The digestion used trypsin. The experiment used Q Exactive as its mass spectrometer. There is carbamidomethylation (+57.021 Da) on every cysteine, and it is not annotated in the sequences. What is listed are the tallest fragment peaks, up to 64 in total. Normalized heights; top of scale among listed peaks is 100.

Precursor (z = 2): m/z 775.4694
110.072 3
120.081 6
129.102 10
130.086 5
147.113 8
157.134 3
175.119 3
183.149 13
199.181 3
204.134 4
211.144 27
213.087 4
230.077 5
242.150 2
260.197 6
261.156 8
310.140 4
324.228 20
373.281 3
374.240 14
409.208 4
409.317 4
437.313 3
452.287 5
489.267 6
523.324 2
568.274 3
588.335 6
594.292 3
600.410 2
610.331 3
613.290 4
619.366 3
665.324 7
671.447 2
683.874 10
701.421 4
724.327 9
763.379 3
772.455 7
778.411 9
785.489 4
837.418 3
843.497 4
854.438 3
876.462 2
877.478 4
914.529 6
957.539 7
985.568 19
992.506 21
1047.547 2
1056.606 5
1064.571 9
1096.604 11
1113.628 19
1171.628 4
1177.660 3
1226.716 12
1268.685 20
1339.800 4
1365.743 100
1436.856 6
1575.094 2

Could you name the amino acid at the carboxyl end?
K, lysine.

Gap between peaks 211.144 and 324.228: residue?
The difference is 113.084, which corresponds to leucine or isoleucine (L/I), residue mass 113.084.

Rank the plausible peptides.
LPLIQAENANLILK
Conf.: 99%

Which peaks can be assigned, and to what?
147.113 = y1, 260.197 = y2, 373.281 = y3, 600.410 = y5, 671.447 = y6, 785.489 = y7, 914.529 = y8, 985.568 = y9, 1113.628 = y10, 1226.716 = y11, 1339.800 = y12, 1436.856 = y13, 211.144 = b2, 324.228 = b3, 437.313 = b4, 1064.571 = b10, 1177.660 = b11, 129.102 = y1-H2O, 130.086 = y1-NH3, 1096.604 = y10-NH3, 1047.547 = b10-NH3, 183.149 = a2, 409.317 = a4, 452.287 = int PLIQ, 523.324 = int PLIQA
Likely co-fragmented peptide: AIPPDVNAAIVDLGGK, 2+, precursor 775.44. Ions: 204.134 = y2, 261.156 = y3, 374.240 = y4, 489.267 = y5, 588.335 = y6, 701.421 = y7, 772.455 = y8, 778.411 = b8, 843.497 = y9, 957.539 = y10, 1056.606 = y11, 1171.628 = y12, 1268.685 = y13, 1365.743 = y14